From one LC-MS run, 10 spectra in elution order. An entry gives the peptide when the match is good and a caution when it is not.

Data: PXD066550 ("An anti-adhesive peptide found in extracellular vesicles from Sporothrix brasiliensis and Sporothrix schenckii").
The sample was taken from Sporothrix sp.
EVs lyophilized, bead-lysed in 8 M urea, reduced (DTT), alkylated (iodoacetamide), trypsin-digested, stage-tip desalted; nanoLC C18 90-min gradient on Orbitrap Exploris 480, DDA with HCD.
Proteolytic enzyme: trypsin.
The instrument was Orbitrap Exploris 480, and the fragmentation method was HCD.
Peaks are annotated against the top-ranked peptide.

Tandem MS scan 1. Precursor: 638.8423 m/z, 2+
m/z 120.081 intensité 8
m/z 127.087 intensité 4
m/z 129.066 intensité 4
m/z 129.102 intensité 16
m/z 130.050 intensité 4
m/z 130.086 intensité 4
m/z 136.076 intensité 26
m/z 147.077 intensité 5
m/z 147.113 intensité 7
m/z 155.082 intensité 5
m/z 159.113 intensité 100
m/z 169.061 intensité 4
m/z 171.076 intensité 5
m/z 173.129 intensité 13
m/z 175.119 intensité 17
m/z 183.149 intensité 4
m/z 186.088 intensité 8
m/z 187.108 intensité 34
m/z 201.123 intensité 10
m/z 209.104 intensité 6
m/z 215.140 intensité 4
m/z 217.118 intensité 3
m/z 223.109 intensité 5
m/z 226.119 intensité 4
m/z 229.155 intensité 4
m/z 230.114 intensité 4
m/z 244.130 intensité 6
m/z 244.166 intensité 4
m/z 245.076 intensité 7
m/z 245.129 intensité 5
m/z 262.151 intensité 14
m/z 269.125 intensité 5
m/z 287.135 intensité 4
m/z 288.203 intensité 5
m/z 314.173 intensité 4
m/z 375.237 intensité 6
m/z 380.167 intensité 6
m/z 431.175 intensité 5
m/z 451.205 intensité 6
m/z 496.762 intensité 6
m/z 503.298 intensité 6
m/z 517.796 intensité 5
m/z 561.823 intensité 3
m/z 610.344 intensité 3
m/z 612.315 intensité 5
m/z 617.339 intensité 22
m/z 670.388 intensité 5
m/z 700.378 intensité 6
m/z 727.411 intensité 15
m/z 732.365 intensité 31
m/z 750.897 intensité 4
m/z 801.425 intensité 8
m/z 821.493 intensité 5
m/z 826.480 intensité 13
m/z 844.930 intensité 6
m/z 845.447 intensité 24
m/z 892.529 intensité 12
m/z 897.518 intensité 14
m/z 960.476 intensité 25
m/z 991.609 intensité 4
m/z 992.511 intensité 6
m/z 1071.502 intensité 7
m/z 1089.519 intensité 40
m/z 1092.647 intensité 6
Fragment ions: 175.12 [y1], 288.20 [y2], 670.39 [y6], 727.41 [y7], 826.48 [y8], 897.52 [y9], 517.80 [y10^2], 380.17 [b3], 451.21 [b4]
Sequence: [Carbamyl]-QAHAVGPGVELR, 40%

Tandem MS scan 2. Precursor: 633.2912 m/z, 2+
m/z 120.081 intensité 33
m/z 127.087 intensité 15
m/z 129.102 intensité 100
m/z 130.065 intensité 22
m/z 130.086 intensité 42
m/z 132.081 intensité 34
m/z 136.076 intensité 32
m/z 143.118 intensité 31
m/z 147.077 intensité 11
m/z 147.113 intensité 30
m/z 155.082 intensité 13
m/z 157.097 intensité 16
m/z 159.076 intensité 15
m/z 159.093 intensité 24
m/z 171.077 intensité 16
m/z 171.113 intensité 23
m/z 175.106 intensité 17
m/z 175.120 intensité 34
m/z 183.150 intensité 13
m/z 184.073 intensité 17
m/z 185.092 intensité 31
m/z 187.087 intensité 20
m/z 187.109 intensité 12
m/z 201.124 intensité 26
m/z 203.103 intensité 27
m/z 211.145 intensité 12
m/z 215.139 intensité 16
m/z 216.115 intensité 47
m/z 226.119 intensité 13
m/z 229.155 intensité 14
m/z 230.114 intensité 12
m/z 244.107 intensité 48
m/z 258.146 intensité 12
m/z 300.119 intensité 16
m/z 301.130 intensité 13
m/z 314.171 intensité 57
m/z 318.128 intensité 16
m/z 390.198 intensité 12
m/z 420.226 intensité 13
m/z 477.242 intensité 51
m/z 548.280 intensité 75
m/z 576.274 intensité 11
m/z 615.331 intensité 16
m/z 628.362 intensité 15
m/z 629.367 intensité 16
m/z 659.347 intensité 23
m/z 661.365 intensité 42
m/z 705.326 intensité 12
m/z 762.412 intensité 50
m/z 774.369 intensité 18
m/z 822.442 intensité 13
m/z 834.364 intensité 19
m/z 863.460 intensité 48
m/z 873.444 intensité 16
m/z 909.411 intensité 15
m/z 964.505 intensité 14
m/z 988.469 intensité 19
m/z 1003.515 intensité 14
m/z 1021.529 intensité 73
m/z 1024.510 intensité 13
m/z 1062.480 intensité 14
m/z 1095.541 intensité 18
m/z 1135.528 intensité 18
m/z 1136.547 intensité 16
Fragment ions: 147.11 [y1], 390.20 [y3], 576.27 [y4], 705.33 [y5], 834.36 [y6], 1062.48 [y8], 203.10 [b2], 318.13 [b3], 129.10 [y1-H2O], 130.09 [y1-NH3], 258.15 [y2-NH3], 185.09 [b2-H2O], 300.12 [b3-H2O], 175.11 [a2], 159.09 [immonium W]
Sequence: TTDIEEWDQK picked at isotope +1, 99%

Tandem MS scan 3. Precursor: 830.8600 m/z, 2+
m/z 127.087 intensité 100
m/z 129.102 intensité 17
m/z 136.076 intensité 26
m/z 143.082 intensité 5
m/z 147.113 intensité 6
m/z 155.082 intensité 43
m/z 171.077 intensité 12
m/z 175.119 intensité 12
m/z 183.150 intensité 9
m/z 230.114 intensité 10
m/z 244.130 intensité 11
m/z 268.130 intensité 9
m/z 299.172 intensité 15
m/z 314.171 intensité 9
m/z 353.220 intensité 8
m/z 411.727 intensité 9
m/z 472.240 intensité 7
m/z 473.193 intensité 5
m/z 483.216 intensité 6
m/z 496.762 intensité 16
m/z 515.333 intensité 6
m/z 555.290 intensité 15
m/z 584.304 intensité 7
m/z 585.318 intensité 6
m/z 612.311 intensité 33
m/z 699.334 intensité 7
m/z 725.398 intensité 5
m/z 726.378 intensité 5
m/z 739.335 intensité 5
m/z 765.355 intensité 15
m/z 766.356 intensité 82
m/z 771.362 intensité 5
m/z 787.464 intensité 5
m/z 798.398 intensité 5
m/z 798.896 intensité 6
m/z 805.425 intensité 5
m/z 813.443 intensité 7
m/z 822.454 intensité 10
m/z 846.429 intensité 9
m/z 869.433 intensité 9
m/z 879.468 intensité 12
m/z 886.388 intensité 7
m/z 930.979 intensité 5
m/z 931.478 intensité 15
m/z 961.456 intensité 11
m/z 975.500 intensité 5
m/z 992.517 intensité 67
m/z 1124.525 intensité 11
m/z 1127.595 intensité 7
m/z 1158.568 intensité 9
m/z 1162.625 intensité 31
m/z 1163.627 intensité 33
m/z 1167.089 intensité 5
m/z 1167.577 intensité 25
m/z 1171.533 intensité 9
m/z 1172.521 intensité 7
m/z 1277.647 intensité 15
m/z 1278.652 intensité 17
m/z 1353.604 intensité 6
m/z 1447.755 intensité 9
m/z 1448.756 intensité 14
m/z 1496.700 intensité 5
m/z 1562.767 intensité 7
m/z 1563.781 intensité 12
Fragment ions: 175.12 [y1], 515.33 [y5], 846.43 [y8], 961.46 [y9], 1124.53 [y10], 1353.60 [y12], 136.08 [immonium Y]
Sequence: SGYN[Deamidated]NYDSEDGAVLR, 45% or SGYNN[Deamidated]YDSEDGAVLR, 25%

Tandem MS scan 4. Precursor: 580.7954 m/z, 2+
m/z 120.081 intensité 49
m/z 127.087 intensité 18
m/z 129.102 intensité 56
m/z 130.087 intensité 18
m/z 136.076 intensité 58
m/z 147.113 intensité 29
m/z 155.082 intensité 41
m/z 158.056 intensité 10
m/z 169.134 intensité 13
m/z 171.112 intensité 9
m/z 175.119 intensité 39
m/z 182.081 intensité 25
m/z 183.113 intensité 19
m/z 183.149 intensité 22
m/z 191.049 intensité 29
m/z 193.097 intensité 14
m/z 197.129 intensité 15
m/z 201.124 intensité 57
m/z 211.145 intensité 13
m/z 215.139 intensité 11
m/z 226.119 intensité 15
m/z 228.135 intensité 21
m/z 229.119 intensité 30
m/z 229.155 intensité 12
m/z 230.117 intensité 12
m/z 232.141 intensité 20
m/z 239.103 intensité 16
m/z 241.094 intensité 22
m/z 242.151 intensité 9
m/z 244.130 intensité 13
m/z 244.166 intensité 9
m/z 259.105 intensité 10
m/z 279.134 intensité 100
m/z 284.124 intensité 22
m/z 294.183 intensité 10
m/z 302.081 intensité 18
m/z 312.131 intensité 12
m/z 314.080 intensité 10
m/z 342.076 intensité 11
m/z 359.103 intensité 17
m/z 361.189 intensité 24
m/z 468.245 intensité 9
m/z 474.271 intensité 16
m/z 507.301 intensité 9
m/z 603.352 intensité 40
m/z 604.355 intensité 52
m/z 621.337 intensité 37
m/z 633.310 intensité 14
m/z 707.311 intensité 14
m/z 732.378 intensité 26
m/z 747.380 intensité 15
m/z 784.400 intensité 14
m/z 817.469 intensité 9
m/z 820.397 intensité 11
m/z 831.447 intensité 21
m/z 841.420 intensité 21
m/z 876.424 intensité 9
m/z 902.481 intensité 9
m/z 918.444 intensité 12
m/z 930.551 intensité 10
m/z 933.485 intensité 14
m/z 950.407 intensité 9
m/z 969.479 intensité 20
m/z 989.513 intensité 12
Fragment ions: 147.11 [y1], 633.31 [y5], 732.38 [y6], 831.45 [y7], 902.48 [y8], 158.06 [b1], 259.11 [b2], 129.10 [y1-H2O], 130.09 [y1-NH3], 241.09 [b2-H2O], 312.13 [b3-H2O]
Sequence: [Carbamyl]-NTAVVDEIEK, 35%

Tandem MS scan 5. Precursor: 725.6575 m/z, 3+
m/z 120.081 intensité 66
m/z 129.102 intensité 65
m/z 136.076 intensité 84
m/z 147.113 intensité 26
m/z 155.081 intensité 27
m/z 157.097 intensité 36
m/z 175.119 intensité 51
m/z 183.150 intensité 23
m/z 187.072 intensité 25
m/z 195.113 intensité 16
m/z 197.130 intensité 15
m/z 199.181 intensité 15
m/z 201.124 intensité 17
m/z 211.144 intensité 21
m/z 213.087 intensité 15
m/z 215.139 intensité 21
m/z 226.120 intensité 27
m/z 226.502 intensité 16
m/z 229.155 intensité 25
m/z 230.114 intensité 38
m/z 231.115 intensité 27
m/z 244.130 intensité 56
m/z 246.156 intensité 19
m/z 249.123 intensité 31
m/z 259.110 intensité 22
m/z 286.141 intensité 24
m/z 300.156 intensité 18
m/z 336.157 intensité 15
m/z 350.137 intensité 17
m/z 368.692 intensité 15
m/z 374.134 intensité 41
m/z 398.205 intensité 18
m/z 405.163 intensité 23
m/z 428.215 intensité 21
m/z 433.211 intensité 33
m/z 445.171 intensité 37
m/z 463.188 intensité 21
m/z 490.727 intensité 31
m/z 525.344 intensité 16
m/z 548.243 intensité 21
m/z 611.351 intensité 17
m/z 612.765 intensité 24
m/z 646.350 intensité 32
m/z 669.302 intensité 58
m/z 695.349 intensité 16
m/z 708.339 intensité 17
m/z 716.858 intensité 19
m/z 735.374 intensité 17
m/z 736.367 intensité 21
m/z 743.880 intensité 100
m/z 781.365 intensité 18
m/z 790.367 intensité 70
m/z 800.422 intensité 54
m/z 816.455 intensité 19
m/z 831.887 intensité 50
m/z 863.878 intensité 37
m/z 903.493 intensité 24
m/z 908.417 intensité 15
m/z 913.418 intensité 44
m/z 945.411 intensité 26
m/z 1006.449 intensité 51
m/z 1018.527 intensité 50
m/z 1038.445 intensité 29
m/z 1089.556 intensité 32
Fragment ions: 175.12 [y1], 736.37 [y5], 368.69 [y5^2], 490.73 [y7^2], 548.24 [y8^2], 612.77 [y9^2], 669.30 [y10^2], 790.37 [y12^2], 863.88 [y13^2], 945.41 [y14^2], 1038.45 [y16^2], 157.10 [b2], 286.14 [b3], 781.37 [y12-H2O^2], 831.89 [y13-CH4SO^2], 913.42 [y14-CH4SO^2], 1006.45 [y16-CH4SO^2], 129.10 [a2], 350.14 [internal-GEY], 120.08 [immonium F], 136.08 [immonium Y]
Sequence: VGEYM[Oxidation]ELLEDEDEERFR, 99%

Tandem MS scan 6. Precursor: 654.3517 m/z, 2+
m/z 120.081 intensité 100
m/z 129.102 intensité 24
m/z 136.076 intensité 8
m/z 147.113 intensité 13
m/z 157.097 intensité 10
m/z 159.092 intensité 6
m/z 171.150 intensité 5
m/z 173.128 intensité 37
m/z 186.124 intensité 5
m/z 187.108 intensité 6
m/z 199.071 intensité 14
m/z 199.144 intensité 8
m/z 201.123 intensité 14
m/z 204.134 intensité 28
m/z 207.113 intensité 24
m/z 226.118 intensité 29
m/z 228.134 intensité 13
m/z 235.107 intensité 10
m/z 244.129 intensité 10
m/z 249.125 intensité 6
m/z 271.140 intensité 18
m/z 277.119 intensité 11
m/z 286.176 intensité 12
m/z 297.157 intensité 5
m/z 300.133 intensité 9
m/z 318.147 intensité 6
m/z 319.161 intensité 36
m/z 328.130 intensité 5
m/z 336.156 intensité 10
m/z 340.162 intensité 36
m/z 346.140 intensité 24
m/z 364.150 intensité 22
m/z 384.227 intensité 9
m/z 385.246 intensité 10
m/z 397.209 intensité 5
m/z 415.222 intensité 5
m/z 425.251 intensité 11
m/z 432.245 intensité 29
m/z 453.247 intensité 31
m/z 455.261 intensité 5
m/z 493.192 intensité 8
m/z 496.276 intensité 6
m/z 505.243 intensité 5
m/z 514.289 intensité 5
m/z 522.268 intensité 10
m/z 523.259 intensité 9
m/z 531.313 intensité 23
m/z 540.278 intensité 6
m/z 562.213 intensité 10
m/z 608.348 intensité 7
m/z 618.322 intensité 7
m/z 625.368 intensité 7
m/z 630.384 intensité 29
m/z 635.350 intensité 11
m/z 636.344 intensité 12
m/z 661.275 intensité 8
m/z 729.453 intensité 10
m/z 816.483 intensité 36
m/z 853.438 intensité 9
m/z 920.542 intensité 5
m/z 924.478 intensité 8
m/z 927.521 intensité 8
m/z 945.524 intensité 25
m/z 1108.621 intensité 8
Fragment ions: 147.11 [y1], 853.44 [y8], 924.48 [y9], 157.10 [b1], 271.14 [b2], 384.23 [b3], 455.26 [b4], 129.10 [a1], 120.08 [immonium F]
Sequence: [Carbamyl]-INLAFASTNVSK, 40%

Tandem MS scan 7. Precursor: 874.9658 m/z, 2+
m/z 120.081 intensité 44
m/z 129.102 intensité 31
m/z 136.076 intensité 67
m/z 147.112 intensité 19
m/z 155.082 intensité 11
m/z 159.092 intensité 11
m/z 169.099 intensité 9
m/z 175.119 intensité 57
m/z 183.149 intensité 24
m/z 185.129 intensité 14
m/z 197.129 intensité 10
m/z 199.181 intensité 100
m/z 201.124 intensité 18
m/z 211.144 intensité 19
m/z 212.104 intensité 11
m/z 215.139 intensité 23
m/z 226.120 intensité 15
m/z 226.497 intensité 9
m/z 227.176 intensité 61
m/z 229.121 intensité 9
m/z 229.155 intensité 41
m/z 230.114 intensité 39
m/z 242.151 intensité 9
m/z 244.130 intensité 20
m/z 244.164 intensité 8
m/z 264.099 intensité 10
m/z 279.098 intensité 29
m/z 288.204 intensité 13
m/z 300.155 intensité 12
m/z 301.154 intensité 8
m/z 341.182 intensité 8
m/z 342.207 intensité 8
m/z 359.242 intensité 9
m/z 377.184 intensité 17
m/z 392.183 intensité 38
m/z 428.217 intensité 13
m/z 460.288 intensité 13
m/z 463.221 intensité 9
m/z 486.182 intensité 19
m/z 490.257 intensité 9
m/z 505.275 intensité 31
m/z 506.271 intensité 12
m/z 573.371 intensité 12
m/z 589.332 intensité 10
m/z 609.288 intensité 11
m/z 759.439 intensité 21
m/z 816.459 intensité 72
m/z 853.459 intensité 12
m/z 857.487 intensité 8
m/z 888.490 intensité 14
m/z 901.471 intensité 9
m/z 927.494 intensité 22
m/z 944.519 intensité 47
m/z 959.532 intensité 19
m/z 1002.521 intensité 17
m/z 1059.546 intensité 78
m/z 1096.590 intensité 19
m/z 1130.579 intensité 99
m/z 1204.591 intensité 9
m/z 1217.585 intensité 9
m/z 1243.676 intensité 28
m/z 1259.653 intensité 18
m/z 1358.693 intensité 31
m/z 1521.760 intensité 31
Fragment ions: 175.12 [y1], 288.20 [y2], 359.24 [y3], 460.29 [y4], 573.37 [y5], 759.44 [y7], 816.46 [y8], 944.52 [y9], 1059.55 [y10], 1130.58 [y11], 1243.68 [y12], 1358.69 [y13], 1521.76 [y14], 227.18 [b2], 927.49 [y9-NH3], 199.18 [a2], 185.13 [internal-LA], 197.13 [internal-LT-H2O], 201.12 [internal-DL-CO], 215.14 [internal-LT], 229.12 [internal-DL], 279.10 [internal-YD], 300.16 [internal-DLA], 392.18 [internal-IYD], 428.22 [internal-LADQ], 463.22 [internal-YDLA], 136.08 [immonium Y]
Sequence: LIYDLADQGGELTALR picked at isotope +1, 99%

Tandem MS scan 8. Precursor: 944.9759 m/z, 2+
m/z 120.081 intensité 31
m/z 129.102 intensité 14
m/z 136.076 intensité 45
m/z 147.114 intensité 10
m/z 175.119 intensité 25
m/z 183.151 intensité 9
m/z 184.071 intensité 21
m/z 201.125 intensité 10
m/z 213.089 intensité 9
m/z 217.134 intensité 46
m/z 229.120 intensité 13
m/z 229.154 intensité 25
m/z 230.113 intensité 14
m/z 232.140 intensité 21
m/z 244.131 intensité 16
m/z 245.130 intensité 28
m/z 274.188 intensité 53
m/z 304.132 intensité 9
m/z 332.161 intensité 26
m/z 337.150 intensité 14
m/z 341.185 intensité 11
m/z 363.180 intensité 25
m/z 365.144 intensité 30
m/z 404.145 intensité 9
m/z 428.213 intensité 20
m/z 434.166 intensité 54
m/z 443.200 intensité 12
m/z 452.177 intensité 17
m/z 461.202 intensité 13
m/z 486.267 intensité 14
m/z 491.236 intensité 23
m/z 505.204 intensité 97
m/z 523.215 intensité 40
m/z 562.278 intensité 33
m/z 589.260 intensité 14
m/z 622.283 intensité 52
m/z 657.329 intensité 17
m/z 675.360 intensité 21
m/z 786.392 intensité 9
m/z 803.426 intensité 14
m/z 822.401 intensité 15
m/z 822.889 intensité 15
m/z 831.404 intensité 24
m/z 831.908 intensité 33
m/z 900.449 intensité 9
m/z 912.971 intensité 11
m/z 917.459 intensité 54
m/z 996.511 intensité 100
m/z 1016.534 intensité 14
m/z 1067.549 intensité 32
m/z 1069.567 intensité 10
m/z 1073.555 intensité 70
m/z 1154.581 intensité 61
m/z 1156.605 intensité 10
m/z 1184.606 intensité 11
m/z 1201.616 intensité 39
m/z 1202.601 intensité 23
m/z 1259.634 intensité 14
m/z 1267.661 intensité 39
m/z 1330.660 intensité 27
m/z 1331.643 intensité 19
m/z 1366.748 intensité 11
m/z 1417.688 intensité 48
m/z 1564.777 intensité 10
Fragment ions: 175.12 [y1], 274.19 [y2], 486.27 [y4], 657.33 [y6], 996.51 [y9], 1067.55 [y10], 1154.58 [y11], 1267.66 [y12], 365.14 [b3], 452.18 [b4], 523.22 [b5], 622.28 [b6], 822.40 [b8], 675.36 [y13-NH3^2], 184.07 [b2-H2O], 434.17 [b4-H2O], 505.20 [b5-H2O], 337.15 [a3], 201.13 [internal-LS], 213.09 [internal-PD], 136.08 [immonium Y]
Sequence: [Carbamyl]-SAYSAVLSAPLEGNPDVR, 90%

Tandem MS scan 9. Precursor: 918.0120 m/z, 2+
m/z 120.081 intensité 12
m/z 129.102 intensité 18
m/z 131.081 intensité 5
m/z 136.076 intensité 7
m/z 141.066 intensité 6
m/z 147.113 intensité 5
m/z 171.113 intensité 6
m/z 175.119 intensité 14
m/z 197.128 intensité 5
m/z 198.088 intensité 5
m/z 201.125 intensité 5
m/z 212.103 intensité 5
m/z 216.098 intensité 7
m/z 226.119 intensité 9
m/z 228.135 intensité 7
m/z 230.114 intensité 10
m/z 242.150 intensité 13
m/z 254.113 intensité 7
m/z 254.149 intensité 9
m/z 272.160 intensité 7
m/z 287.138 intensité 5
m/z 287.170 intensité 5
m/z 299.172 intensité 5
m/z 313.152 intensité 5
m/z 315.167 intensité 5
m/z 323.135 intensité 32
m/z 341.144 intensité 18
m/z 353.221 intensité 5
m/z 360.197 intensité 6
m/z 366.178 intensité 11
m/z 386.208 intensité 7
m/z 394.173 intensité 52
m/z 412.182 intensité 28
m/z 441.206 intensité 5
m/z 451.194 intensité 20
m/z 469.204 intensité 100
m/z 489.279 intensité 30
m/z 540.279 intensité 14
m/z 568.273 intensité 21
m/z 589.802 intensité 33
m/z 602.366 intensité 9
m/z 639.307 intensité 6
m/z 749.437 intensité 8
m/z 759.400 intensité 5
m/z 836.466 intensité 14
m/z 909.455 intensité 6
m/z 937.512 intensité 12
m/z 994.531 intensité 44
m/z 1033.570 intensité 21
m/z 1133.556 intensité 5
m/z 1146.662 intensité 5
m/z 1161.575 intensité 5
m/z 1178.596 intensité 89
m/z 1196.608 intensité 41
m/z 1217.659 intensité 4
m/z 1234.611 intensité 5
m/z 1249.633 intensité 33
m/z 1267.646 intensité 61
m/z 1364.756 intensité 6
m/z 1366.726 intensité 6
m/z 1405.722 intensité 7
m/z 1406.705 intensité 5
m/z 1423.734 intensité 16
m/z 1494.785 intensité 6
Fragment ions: 147.11 [y1], 1033.57 [y9], 1146.66 [y10], 1364.76 [y12], 242.15 [b3], 129.10 [y1-H2O], 120.08 [immonium F], 136.08 [immonium Y]
Sequence: GALVEFALPLAADKYQK picked at isotope +1, 55%

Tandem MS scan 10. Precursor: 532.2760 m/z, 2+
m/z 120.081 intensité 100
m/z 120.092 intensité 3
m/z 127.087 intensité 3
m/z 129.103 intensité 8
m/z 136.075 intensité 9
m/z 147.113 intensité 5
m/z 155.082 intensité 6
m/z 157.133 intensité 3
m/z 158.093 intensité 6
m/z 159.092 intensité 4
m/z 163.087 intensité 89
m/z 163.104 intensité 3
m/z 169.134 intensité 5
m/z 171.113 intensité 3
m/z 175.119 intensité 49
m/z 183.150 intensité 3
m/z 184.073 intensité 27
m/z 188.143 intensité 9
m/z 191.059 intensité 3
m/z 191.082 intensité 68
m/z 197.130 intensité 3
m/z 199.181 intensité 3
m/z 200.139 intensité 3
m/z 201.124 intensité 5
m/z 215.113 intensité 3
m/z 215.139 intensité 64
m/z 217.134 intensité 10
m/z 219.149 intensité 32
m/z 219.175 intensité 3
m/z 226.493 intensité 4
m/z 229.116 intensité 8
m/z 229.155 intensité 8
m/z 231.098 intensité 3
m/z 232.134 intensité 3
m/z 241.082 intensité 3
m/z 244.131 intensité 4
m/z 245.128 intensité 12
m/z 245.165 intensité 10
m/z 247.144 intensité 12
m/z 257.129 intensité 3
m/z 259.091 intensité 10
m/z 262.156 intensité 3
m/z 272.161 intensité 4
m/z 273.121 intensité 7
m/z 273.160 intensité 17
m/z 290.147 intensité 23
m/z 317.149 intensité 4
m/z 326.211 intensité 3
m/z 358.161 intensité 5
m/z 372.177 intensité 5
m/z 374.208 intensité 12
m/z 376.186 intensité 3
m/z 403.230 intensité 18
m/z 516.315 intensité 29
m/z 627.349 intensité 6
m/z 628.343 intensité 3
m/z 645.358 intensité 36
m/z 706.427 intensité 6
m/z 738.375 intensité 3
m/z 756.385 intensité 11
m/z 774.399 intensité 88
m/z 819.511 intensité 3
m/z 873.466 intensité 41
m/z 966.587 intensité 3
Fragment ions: 175.12 [y1], 403.23 [y3], 516.32 [y4], 645.36 [y5], 873.47 [y7], 191.08 [b1], 290.15 [b2], 774.40 [b6], 158.09 [y1-NH3], 273.12 [y2-NH3], 627.35 [y5-H2O], 756.39 [b6-H2O], 163.09 [a1], 262.16 [a2], 231.10 [internal-EE-CO], 241.08 [internal-EE-H2O], 259.09 [internal-EE], 358.16 [internal-VEE], 372.18 [internal-EEL], 120.08 [immonium F]
Sequence: [Carbamyl]-FVEELIDR, 90%